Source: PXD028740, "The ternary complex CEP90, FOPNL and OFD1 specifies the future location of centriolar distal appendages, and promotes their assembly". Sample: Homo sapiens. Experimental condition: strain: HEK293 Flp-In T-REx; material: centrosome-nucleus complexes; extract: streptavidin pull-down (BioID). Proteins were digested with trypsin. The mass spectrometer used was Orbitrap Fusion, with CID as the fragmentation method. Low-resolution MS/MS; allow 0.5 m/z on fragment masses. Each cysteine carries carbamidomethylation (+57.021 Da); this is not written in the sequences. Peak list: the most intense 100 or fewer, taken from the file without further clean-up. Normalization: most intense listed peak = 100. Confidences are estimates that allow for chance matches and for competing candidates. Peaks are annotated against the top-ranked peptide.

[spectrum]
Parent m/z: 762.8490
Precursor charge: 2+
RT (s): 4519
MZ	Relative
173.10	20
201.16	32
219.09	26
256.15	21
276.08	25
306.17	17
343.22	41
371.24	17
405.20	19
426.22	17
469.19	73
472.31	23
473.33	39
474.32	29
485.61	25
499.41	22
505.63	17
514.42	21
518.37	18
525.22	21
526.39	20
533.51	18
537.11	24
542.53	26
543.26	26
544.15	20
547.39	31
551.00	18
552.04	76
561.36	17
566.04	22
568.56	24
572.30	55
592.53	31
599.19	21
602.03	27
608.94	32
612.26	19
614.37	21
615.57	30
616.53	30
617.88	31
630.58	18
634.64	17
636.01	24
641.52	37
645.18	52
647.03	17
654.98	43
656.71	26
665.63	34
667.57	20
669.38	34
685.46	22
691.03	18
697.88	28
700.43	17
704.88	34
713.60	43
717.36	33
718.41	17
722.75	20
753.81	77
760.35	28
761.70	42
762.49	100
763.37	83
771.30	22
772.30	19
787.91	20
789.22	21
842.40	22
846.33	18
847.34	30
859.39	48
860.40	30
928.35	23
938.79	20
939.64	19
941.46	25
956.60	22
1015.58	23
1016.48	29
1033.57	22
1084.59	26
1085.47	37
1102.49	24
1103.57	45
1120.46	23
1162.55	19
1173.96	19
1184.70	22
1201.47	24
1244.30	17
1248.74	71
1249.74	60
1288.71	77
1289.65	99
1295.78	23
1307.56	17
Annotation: [(219.09, "y2"), (306.17, "y3"), (405.20, "y4"), (572.30, "b5"), (859.39, "b8"), (1033.57, "b10"), (1120.46, "b11"), (928.35, "b9-H2O"), (1102.49, "b11-H2O"), (1201.47, "b12-H2O"), (753.81, "p-H2O++"), (860.40, "b8 13C")]
Best match: VDVEESEASSSVSIS
How sure: secure, 99%
Calculated monoisotopic mass: 1523.6839 Da
Share of listed intensity explained: 13%
Cleavages seen: 6 of 14
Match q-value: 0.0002
From protein: Lamin-B1 (LMNB1, P20700)
Protein positions: 419-433
Organism: Homo sapiens
Observed mass: 1523.683 Da
Termini: one end was not made by the enzyme
Residues the ladder does not order: V1-E5, S6-A8, I14-S15